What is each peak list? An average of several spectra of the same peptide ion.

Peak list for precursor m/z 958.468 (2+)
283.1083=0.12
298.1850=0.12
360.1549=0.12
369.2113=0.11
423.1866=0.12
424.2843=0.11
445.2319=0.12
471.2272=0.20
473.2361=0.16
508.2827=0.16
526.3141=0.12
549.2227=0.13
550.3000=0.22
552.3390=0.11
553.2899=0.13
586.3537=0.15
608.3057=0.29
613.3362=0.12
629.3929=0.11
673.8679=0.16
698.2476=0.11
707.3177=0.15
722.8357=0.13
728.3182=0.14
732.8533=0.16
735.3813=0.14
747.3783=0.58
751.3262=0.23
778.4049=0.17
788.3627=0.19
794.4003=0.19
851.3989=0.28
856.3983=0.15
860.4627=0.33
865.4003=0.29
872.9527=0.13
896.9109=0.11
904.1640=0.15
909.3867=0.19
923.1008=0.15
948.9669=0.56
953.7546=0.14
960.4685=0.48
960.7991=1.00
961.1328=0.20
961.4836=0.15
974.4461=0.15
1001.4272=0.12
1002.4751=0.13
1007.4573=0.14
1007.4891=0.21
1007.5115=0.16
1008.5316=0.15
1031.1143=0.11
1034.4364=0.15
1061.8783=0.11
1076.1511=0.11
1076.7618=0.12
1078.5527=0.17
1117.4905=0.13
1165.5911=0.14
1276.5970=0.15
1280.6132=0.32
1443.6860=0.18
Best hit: LDMLYDSAFIC[Carbamidomethyl]EAVLR
Confidence: 99%
Modifications: carbamidomethylation on C11 | Elemental formula: C85H134N20O26S2 | Calculated monoisotopic mass: 1914.9220 Da
Ions assigned:
- 360.1549: b3
- 473.2361: b4
- 747.3783: y6
- 751.3262: b6
- 860.4627: y7
- 909.3867: b8
- 1007.5115: y8
- 1008.5316: y8 isotope
- 1078.5527: y9
- 1165.5911: y10
- 1280.6132: y11
- 1443.6860: y12

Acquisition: Sample species: Zea mays. Fragmented by CID.